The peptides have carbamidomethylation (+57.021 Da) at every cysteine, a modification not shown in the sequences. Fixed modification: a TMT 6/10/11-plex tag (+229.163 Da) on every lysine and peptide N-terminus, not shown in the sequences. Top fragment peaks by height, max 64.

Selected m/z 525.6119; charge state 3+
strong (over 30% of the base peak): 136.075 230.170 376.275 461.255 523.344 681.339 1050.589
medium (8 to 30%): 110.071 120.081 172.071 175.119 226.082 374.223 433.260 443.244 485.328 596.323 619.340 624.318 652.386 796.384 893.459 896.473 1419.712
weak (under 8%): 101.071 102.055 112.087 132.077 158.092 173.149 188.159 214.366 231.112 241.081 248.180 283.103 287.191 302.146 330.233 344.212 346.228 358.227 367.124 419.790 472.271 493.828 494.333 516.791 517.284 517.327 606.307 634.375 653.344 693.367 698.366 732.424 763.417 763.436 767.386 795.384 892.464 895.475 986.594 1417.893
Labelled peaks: 376.275 y1 | 523.344 y2 | 652.386 y3 | 287.191 b1 | 374.223 b2 | 461.255 b3 | 624.318 b4 | 681.339 b5 | 795.384 b6 | 634.375 y3-H2O | 763.417 y4-NH3 | 443.244 b3-H2O | 606.307 b4-H2O | 346.228 a2 | 433.260 a3 | 596.323 a4 | 653.344 a5 | 767.386 a6 | 172.071 GN internal | 101.071 immonium Q | 102.055 immonium E | 120.081 immonium F | 136.075 immonium Y | 230.170 cleaved tag
Peptide matches:
  GSSYGNQEFK: 0.99
Molecular formula: C64[13C]8H109N15[15N]2O22; Error: -0.2 ppm; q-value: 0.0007; Protein match: 1-acyl-sn-glycerol-3-phosphate acyltransferase gamma (AGPAT3, Q9NRZ7); Protein positions: 364-373; Organism: Homo sapiens; Precursor neutral mass: 1573.814 Da; Order not shown by the fragments: none

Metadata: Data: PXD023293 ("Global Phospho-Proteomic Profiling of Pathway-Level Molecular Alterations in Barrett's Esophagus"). Species sampled: Homo sapiens. Experimental condition: material: esophageal biopsy; multiplexed: Barrett's esophagus, paired adjacent normal and non-Barrett's control biopsies. Proteins were subjected to digestion with trypsin. Tandem mass spectra were obtained on Q Exactive HF-X. The software merged each recognised isotope cluster into one peak at charge 1.